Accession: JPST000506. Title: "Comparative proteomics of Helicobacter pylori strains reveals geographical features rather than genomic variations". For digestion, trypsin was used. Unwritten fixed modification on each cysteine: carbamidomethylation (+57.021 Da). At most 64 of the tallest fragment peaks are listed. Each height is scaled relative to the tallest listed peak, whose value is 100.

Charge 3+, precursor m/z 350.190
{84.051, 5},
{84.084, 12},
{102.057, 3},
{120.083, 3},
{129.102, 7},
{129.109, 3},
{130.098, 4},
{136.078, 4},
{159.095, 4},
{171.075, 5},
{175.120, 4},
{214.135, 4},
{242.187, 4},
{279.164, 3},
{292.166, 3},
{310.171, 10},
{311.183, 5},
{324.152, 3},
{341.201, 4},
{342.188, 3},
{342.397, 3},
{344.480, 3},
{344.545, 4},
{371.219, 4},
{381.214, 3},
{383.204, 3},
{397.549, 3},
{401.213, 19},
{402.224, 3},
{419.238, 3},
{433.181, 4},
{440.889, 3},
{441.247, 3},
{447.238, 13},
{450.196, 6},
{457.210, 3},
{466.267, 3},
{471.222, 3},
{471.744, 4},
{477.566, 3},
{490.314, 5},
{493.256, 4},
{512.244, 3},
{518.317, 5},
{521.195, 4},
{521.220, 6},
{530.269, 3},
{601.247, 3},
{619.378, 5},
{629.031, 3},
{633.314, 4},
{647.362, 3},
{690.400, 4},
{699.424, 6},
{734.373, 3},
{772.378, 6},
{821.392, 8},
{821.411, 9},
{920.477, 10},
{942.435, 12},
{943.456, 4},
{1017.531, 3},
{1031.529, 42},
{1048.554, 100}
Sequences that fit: {"KVSTWHYK": "good"}
Elemental formula: C50H73N13O12; Monoisotopic mass: 1047.5502 Da; Backbone bonds with an ion: 6 of 7; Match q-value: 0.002
Peak annotations: precursor (1048.554), y3 (447.238), y2 (310.171), y7 (920.477), y6 (821.392), y1-H2O (129.102), y4 (633.314), Imm-Y (136.078), y2-H2O (292.166), y5 (734.373)